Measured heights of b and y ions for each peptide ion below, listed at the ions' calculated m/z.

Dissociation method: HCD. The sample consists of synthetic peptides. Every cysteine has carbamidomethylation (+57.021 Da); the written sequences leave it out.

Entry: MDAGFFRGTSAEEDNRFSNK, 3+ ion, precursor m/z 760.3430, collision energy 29
• 147.113:23 "y1"
• 247.075:86 "b2"
• 261.156:11 "y2"
• 318.112:21 "b3"
• 383.204:66 "y6(2+)"
• 440.717:8 "y7(2+)"
• 505.239:37 "y8(2+)"
• 569.760:5 "y9(2+)"
• 765.400:30 "y6"
• 805.880:10 "y14(2+)"
• 879.414:26 "y15(2+)"
• 880.427:33 "y7"
• 892.886:10 "b16(2+)"
• 952.948:40 "y16(2+)"
• 981.459:62 "y17(2+)"
• 1009.470:51 "y8"
• 1009.937:23 "b18(2+)"
• 1016.977:89 "y18(2+)"
• 1066.958:49 "b19(2+)"
• 1074.491:100 "y19(2+)"
• 1138.512:8 "y9"
• 1514.622:11 "b14"

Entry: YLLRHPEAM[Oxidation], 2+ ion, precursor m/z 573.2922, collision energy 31
• 166.053:31 "y1"
• 237.090:48 "y2"
• 277.155:21 "b2"
• 342.203:3 "b5(2+)"
• 366.133:2 "y3"
• 390.729:3 "b6(2+)"
• 435.219:7 "y7(2+)"
• 455.251:64 "b7(2+)"
• 463.186:58 "y4"
• 490.769:40 "b8(2+)"
• 491.761:16 "y8(2+)"
• 546.340:48 "b4"
• 600.245:6 "y5"
• 683.399:100 "b5"
• 756.346:18 "y6"
• 780.452:4 "b6"
• 869.430:43 "y7"
• 909.494:43 "b7"
• 980.531:19 "b8"
• 982.514:9 "y8"

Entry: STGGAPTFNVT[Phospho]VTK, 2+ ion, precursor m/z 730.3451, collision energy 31
• 147.113:20 "y1"
• 189.087:22 "b2"
• 303.130:36 "b4"
• 374.167:22 "b5"
• 543.765:33 "y9(2+)"
• 888.423:17 "y7"
• 1086.523:100 "y9"
• 1214.582:11 "y11"
• 1271.603:11 "y12"

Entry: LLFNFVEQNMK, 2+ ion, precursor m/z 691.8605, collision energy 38
• 147.113:27 "y1"
• 227.175:100 "b2"
• 278.153:20 "y2"
• 374.244:6 "b3"
• 392.196:46 "y3"
• 520.255:40 "y4"
• 649.297:87 "y5"
• 748.366:62 "y6"
• 895.434:42 "y7"
• 1009.477:33 "y8"
• 1156.546:24 "y9"

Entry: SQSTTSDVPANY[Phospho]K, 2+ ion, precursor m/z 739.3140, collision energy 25
• 147.113:2 "y1"
• 216.098:44 "b2"
• 303.130:12 "b3"
• 390.142:6 "y2"
• 404.178:2 "b4"
• 504.185:6 "y3"
• 505.225:2 "b5"
• 537.729:2 "y9(2+)"
• 575.223:5 "y4"
• 631.769:3 "y11(2+)"
• 672.275:100 "y5"
• 707.284:7 "b7"
• 771.344:17 "y6"
• 806.353:11 "b8"
• 886.371:14 "y7"
• 973.403:27 "y8"
• 1074.450:24 "y9"
• 1175.498:16 "y10"
• 1262.530:44 "y11"

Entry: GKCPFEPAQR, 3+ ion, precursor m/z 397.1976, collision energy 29
• 175.119:15 "y1"
• 186.124:5 "b2"
• 236.137:31 "y4(2+)"
• 303.178:9 "y2"
• 346.154:12 "b3"
• 374.215:26 "y3"
• 443.207:9 "b4"
• 471.267:100 "y4"
• 590.276:8 "b5"
• 600.310:6 "y5"
• 719.318:2 "b6"

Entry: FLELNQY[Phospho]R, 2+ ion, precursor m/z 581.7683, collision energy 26
• 175.119:9 "y1"
• 261.160:69 "b2"
• 330.629:4 "y4(2+)"
• 387.171:3 "y5(2+)"
• 390.202:39 "b3"
• 418.149:12 "y2"
• 451.692:10 "y6(2+)"
• 503.286:6 "b4"
• 508.234:16 "y7(2+)"
• 546.207:16 "y3"
• 617.329:3 "b5"
• 660.250:66 "y4"
• 773.334:70 "y5"
• 902.377:100 "y6"
• 1015.461:10 "y7"

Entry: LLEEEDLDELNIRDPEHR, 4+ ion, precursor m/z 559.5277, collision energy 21
• 175.119:1 "y1"
• 227.175:40 "b2"
• 269.640:19 "y4(2+)"
• 312.178:4 "y2"
• 346.181:1 "y8(3+)"
• 356.218:8 "b3"
• 383.876:6 "y9(3+)"
• 405.204:6 "y6(2+)"
• 426.890:6 "y10(3+)"
• 461.746:10 "y7(2+)"
• 465.232:19 "y11(3+)"
• 485.261:7 "b4"
• 502.927:10 "y12(3+)"
• 518.768:54 "y8(2+)"
• 538.273:9 "y4"
• 541.269:7 "y13(3+)"
• 575.310:47 "y9(2+)"
• 584.283:4 "y14(3+)"
• 614.303:7 "b5"
• 627.298:7 "y15(3+)"
• 639.831:48 "y10(2+)"
• 653.300:1 "y5"
• 670.312:46 "y16(3+)"
• 697.345:100 "y11(2+)"
• 708.006:16 "y17(3+)"
• 729.330:42 "b6"
• 753.887:11 "y12(2+)"
• 811.400:8 "y13(2+)"
• 842.414:5 "b7"
• 849.415:3 "b14(2+)"
• 875.921:7 "y14(2+)"
• 940.443:3 "y15(2+)"
• 957.441:7 "b8"
• 1086.484:6 "b9"

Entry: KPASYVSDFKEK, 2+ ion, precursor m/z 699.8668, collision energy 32
• 147.113:26 "y1"
• 226.155:28 "b2"
• 276.155:38 "y2"
• 384.224:40 "b4"
• 404.250:18 "y3"
• 547.287:12 "b5"
• 551.319:64 "y4"
• 626.814:30 "b11(2+)"
• 635.819:62 "y11(2+)"
• 646.356:14 "b6"
• 666.346:10 "y5"
• 753.378:34 "y6"
• 848.415:32 "b8"
• 852.446:24 "y7"
• 995.483:32 "b9"
• 1015.509:22 "y8"
• 1102.542:52 "y9"
• 1123.578:10 "b10"
• 1173.579:42 "y10"
• 1252.621:10 "b11"
• 1270.631:100 "y11"

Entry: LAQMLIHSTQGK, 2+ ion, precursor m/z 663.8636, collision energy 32
• 147.113:14 "y1"
• 185.128:31 "b2"
• 204.134:32 "y2"
• 313.187:78 "b3"
• 329.169:6 "y6(2+)"
• 332.193:13 "y3"
• 385.711:3 "y7(2+)"
• 433.241:20 "y4"
• 442.253:5 "y8(2+)"
• 444.228:30 "b4"
• 507.774:11 "y9(2+)"
• 520.273:53 "y5"
• 557.312:22 "b5"
• 571.803:24 "y10(2+)"
• 607.322:39 "y11(2+)"
• 657.331:100 "y6"
• 670.396:6 "b6"
• 770.416:69 "y7"
• 807.455:9 "b7"
• 883.500:56 "y8"
• 894.487:4 "b8"
• 995.534:3 "b9"
• 1014.540:56 "y9"
• 1123.593:4 "b10"
• 1142.599:12 "y10"
• 1180.614:3 "b11"
• 1213.636:5 "y11"

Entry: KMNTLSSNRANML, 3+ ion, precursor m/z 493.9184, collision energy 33
• 132.102:71 "y1"
• 260.143:4 "b2"
• 263.142:10 "y2"
• 338.178:3 "b6(2+)"
• 374.186:5 "b3"
• 475.233:27 "b4"
• 503.261:1 "y9(2+)"
• 516.766:7 "b9(2+)"
• 552.285:10 "b10(2+)"
• 588.317:8 "b5"
• 604.324:3 "y5"
• 609.306:100 "b11(2+)"
• 674.827:13 "b12(2+)"
• 718.366:5 "y6"
• 805.398:8 "y7"
• 876.424:3 "b8"
• 892.431:17 "y8"
• 1217.606:1 "b11"

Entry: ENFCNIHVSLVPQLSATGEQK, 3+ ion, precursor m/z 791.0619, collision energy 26
• 147.113:2 "y1"
• 244.093:5 "b2"
• 275.171:3 "y2"
• 391.161:1 "b3"
• 461.235:4 "y4"
• 481.251:1 "y9(2+)"
• 529.777:100 "y10(2+)"
• 551.243:4 "b9(2+)"
• 562.283:5 "y5"
• 579.312:4 "y11(2+)"
• 607.785:5 "b10(2+)"
• 633.320:7 "y6"
• 657.319:3 "b11(2+)"
• 720.352:24 "y7"
• 778.319:1 "b6"
• 826.417:2 "b14(2+)"
• 833.436:22 "y8"
• 915.378:3 "b7"
• 961.495:6 "y9"
• 991.012:3 "y18(2+)"
• 1014.446:6 "b8"
• 1058.548:58 "y10"
• 1064.546:4 "y19(2+)"
• 1101.478:4 "b9"
• 1157.616:2 "y11"
• 1214.562:9 "b10"
• 1313.631:28 "b11"